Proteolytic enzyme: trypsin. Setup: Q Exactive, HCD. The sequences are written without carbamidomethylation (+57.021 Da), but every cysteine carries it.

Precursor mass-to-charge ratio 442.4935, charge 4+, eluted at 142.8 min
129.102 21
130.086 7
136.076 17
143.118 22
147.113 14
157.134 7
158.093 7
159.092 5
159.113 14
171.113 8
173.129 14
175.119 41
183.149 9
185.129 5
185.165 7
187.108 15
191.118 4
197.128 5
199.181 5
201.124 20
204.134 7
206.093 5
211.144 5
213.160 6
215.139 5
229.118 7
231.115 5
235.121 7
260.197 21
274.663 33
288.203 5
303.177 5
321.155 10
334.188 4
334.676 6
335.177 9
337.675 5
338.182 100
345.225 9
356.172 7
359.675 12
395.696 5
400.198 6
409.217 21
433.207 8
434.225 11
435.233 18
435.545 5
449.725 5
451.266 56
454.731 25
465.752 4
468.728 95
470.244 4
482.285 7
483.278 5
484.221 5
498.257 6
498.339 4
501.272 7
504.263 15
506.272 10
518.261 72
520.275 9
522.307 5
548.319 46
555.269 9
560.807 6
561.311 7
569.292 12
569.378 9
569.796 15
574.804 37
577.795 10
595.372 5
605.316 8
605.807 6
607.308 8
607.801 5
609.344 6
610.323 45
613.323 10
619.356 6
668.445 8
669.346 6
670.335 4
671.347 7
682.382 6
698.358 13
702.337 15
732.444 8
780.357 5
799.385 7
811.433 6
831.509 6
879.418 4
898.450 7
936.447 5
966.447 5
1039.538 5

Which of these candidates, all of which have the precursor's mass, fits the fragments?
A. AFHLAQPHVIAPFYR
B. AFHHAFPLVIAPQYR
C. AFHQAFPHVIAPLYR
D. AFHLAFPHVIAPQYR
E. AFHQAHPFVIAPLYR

Choice C, AFHQAFPHVIAPLYR. Counting the matched b and y ions gives 5 for A, 3 for B, 18 for C, 3 for D and 16 for E.

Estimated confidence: 0.99
Peaks accounted for: 338.18: y2, 468.73: b8²⁺, 518.26: b9²⁺, 451.27: y3, 548.32: y4, 610.32: b11²⁺, 175.12: y1, 574.80: b10²⁺, 274.66: y4²⁺, 136.08: Imm-Y, 702.34: b6, 321.16: y2-NH3, 555.27: b5, 183.15: int(PL-CO), 732.44: y6, 235.12: int(PH), 356.17: b3, 157.13: int(IA-CO), 185.17: int(VI-CO), 799.39: b7, 158.09: y1-NH3, 831.51: y7, 619.36: y5, 213.16: int(VI), 400.20: b7²⁺, 211.14: int(PL), 185.13: int(IA), 936.45: b8, 191.12: a2, 334.19: int(PHV)